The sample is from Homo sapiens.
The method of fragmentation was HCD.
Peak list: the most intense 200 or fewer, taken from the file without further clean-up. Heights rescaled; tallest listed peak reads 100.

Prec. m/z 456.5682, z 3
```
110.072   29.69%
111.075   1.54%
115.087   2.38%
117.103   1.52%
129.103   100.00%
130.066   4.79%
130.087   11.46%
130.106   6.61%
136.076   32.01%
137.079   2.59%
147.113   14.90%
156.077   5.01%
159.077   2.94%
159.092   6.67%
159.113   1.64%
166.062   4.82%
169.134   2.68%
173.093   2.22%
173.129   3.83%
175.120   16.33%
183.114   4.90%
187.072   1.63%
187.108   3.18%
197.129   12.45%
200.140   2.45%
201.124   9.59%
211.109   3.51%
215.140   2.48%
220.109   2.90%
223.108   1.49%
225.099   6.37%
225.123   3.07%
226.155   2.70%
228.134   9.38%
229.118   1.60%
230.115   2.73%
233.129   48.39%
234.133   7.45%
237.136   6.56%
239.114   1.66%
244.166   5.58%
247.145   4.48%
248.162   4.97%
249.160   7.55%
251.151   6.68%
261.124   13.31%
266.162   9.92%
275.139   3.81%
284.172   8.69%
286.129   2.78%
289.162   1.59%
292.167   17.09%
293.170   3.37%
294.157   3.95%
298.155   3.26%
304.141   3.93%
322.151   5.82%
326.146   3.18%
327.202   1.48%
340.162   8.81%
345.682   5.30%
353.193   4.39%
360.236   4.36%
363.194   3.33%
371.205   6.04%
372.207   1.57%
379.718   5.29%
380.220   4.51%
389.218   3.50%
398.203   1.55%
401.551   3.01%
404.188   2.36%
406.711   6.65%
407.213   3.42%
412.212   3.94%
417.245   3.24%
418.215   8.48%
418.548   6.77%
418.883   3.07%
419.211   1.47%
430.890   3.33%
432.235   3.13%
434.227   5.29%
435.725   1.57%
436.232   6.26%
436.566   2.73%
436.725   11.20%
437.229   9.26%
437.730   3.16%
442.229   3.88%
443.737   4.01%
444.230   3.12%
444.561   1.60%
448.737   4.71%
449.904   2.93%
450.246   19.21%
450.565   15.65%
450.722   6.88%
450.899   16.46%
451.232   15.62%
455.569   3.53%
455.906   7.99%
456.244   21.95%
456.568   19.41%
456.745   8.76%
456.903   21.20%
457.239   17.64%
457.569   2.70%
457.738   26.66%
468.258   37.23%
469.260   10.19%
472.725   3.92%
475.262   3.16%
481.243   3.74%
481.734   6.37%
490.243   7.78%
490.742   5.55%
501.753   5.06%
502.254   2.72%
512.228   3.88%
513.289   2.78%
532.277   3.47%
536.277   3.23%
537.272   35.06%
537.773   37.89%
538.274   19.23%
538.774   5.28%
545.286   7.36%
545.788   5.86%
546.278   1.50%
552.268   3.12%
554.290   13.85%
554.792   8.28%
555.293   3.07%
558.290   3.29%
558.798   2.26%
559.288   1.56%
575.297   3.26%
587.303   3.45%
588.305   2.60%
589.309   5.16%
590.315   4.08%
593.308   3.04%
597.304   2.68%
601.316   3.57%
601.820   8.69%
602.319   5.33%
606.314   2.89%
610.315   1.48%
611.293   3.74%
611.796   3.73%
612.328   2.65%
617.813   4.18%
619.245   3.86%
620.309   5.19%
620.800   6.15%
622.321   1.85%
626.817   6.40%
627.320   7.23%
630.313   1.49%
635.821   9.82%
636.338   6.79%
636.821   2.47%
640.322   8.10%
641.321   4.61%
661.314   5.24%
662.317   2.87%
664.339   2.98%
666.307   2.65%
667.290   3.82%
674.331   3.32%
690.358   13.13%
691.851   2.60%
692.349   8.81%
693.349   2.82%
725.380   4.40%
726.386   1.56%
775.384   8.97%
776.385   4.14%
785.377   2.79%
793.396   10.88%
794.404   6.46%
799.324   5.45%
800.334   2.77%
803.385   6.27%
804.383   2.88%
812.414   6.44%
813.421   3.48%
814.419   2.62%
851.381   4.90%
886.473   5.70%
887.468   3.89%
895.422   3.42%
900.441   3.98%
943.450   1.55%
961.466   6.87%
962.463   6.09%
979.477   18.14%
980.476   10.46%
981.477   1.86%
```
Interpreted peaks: 147.113 (y1+) | 284.172 (y2+) | 371.205 (y3+) | 468.258 (y4+) | 692.349 (y6+) | 793.396 (y7+) | 979.477 (y8+) | 490.243 (y8++) | 554.290 (y9++) | 635.821 (y10++) | 261.124 (b2+) | 389.218 (b3+) | 575.297 (b4+) | 900.441 (b7+) | 450.722 (b7++) | 611.293 (b10++) | 129.103 (y1-H2O+) | 130.087 (y1-NH3+) | 266.162 (y2-H2O+) | 353.193 (y3-H2O+) | 450.246 (y4-H2O+) | 587.303 (y5-H2O+) | 294.157 (y5-H2O++) | 674.331 (y6-H2O+) | 775.384 (y7-H2O+) | 961.466 (y8-H2O+) | 545.286 (y9-H2O++) | 626.817 (y10-H2O++) | 233.129 (a2+) | 450.565 (prec-H2O+++) | 456.568 (prec+++) | 225.099 (int. SH) | 292.167 (int. YK) | 304.141 (int. SHP-H2O) | 322.151 (int. SHP) | 326.146 (int. TSH) | 512.228 (int. WTSH) | 110.072 (imm. H) | 136.076 (imm. Y) | 159.092 (imm. W) | 111.075 (imm. H isotope) | 130.106 (y1-H2O+ isotope) | 137.079 (imm. Y isotope) | 234.133 (a2+ isotope) | 293.170 (int. YK isotope) | 372.207 (y3+ isotope) | 450.899 (prec-H2O+++ isotope) | 451.232 (prec-H2O+++ 2nd isotope) | 456.903 (prec+++ isotope) | 457.239 (prec+++ 2nd isotope) | 457.569 (prec+++ 3rd isotope) | 469.260 (y4+ isotope) | 490.742 (y8++ isotope) | 545.788 (y9-H2O++ isotope) | 554.792 (y9++ isotope) | 555.293 (y9++ 2nd isotope) | 588.305 (y5-H2O+ isotope) | 611.796 (b10++ isotope) | 627.320 (y10-H2O++ isotope) | 693.349 (y6+ isotope) | 776.385 (y7-H2O+ isotope) | 794.404 (y7+ isotope) | 962.463 (y8-H2O+ isotope) | 980.476 (y8+ isotope) | 981.477 (y8+ 2nd isotope)
Assignment: PYKWTSHPSHK
Probability correct: 99%
Lower-ranked matches: none close
PTMs: none
Monoisotopic mass: 1366.6782 Da
Backbone bonds with an ion: 9 of 10
Measured neutral mass: 1366.683 Da
Order taken from the database: S6-H7